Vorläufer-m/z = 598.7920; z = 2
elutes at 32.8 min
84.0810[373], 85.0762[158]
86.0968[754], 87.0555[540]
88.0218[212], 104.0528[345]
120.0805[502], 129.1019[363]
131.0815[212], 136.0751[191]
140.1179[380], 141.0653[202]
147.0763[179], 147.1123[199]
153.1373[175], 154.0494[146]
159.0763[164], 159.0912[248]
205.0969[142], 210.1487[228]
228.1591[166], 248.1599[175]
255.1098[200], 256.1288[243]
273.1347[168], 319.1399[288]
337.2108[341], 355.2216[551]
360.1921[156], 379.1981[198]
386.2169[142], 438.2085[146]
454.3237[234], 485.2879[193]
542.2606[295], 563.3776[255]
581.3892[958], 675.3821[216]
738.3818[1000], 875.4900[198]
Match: GTNWPVYMTK, 99%
Share of listed intensity explained: 41% | Backbone bonds with an ion: 6 of 9 | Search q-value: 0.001 | Observed mass: 1195.569 Da | Residues whose order the peaks leave open: G1-T2, N3-W4, P5-V6
Peak identities: immonium K-NH3 at 84.0810, immonium N at 87.0555, immonium M at 104.0528, y1-H2O at 129.1019, a2 at 131.0815, immonium Y at 136.0751, b2-H2O at 141.0653, y1 at 147.1123, b2 at 159.0763, immonium W at 159.0912, y2 at 248.1599, b3-H2O at 255.1098, int PVY at 360.1921, y3 at 379.1981, y4 at 542.2606, y6 at 738.3818

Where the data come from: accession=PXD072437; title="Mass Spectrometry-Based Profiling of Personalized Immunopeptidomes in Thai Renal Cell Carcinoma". Species: Homo sapiens. Immunopeptidomes of renal cell carcinoma tumours from 13 patients were profiled to find tumour-specific HLA class I ligands and neoantigens. Patient exome sequencing gave personalised protein databases. Peptides were identified by database search and de novo sequencing, and each tumour's peptides were fractionated and run as a fraction series. Sample details: material: kidney tumour tissue; clinical group: renal cell carcinoma; extract: HLA class I immunopeptides (W6/32 immunoprecipitation); fraction: 3. Note that the peptides were measured with no protease digestion. Data were collected on Q Exactive HF.